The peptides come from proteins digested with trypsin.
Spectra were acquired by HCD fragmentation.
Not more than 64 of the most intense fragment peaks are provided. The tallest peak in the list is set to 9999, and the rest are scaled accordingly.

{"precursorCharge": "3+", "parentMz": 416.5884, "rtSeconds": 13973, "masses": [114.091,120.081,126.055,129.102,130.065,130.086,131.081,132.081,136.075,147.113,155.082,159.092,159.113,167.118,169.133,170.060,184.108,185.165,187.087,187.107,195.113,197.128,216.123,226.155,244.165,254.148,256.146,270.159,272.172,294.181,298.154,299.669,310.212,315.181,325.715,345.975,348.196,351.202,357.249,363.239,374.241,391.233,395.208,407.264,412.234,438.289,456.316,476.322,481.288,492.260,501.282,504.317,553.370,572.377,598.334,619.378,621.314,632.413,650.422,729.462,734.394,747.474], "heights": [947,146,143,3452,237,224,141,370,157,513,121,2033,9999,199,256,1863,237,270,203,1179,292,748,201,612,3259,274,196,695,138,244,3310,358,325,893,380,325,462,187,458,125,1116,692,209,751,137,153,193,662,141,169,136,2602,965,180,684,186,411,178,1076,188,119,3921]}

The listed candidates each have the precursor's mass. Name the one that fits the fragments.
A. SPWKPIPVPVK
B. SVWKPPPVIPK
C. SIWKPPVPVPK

Selected: B, SVWKPPPVIPK. For the b and y ions, the match counts are 1 for A, 15 for B and 2 for C.

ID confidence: high
Assigned peaks:
y1-H2O 129.102
y1-NH3 130.086
y1 147.113
immonium W 159.092
a2 159.113
internal PP-CO 167.118
internal PV-CO 169.133
b2 187.107
internal PP 195.113
internal PV 197.128
y2-H2O 226.155
y2 244.165
internal PPV 294.181
b5++ 299.669
internal PVI 310.212
internal WK 315.181
y6++ 325.715
b6++ 348.196
y3 357.249
y7++ 374.241
internal PPPV 391.233
internal PPVI 407.264
internal WKP 412.234
y8++ 438.289
y4 456.316
b4 501.282
internal PPPVI 504.317
y5 553.370
b5 598.334
y6 650.422
y7 747.474